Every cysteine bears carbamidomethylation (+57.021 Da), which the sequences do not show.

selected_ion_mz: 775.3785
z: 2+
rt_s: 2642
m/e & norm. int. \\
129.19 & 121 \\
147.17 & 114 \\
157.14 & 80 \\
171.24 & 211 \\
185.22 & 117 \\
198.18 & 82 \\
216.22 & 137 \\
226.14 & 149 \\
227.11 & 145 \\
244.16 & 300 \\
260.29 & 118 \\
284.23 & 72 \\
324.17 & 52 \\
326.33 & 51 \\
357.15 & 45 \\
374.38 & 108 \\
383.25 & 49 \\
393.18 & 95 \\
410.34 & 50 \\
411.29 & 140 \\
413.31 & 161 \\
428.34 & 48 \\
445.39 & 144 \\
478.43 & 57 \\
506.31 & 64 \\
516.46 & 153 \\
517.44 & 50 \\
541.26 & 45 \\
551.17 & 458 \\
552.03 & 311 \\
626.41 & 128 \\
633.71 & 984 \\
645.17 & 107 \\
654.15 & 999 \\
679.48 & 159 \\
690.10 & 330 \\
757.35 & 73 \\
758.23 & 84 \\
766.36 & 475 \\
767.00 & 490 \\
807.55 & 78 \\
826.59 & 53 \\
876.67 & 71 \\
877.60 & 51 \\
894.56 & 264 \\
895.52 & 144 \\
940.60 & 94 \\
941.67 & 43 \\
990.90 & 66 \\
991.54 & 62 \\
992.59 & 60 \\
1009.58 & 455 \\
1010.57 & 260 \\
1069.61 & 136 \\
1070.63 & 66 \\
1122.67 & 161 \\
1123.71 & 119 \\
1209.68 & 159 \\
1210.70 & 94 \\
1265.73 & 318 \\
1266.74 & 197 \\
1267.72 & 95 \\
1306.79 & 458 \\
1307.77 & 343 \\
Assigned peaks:
147.17 y1 +K
260.29 y2 +L
374.38 y3 +N
445.39 y4 +A
516.46 y5 +A
679.48 y6 +Y
807.55 y7 +Q
894.56 y8 +S
1009.58 y9 +D
1122.67 y10 +L
1209.68 y11 +S
1306.79 y12 +P
654.15 y12^2
244.16 b2 +QD
541.26 b5 +PSL
129.19 y1-18
876.67 y8-18
991.54 y9-18
226.14 b2-18
324.17 b3-17
410.34 b4-18
411.29 b4-17
216.22 a2
766.36 prec-18^2
517.44 y5 13C
895.52 y8 13C
1010.57 y9 13C
1123.71 y10 13C
1210.70 y11 13C
1307.77 y12 13C
Leading candidate: QDPSLDSQYAANLK [almost certain]
PTMs: none
Calculated monoisotopic mass: 1548.7420 Da
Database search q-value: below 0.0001

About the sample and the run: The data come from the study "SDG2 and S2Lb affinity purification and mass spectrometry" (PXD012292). Sample from Arabidopsis thaliana. Affinity purification-mass spectrometry was used to identify proteins interacting with the Arabidopsis histone H3K4 methyltransferase SDG2 and the COMPASS-like subunit S2Lb. Immunoprecipitates from myc-SDG2 and S2Lb-GFP expressing seedlings were compared with wild-type seedling controls across biological replicates. Sample conditions: material: seedlings; time: 10 days old. Protease for the digest: trypsin. Mass spectrometer: Orbitrap Fusion. Low-resolution MS/MS; allow 0.5 m/z on fragment masses.